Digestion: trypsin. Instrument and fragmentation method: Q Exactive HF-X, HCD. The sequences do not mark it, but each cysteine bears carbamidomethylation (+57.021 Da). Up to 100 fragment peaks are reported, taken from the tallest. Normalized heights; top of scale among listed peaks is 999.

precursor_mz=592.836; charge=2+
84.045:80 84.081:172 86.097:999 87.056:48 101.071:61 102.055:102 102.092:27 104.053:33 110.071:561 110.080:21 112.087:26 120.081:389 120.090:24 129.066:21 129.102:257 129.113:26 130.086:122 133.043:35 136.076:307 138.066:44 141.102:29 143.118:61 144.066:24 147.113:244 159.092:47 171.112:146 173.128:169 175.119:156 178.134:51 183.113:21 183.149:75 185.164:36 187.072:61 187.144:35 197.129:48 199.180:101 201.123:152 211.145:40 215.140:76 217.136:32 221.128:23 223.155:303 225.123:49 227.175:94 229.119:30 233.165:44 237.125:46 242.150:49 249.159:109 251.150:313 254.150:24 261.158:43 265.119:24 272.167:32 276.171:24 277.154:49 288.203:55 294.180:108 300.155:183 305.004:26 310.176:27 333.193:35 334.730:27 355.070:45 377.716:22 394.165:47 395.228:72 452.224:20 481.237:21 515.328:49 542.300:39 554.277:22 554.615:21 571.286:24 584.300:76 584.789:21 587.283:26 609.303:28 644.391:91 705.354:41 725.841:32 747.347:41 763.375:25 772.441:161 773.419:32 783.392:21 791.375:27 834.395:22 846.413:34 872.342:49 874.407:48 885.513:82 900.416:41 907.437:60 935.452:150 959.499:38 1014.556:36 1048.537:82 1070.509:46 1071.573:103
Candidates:
  LGELQENLIR: 99%
Modifications: none; Chemical formula: C51H89N15O17; Calculated monoisotopic mass: 1183.6561 Da; Neutral mass: 1183.657 Da
What each peak is:
ion	m/z
y1	175.12
y2	288.20
y4	515.33
y7	885.51
y8	1014.56
y9	1071.57
b2	171.11
b3	300.16
y6-H2O^2	377.72
b4-H2O	395.23
a2	143.12
imm. E-H2O	84.05
imm. L/I	86.10
imm. N	87.06
imm. Q	101.07
imm. E	102.06
imm. R-NH3	112.09
imm. R	129.11
Probably mixed in: HLTEYFTFK (2+), giving y1 147.11, b2 251.15, y2 294.18, b4 481.24, y4 542.30, y5 705.35, b6 791.38, y7 935.45, y8 1048.54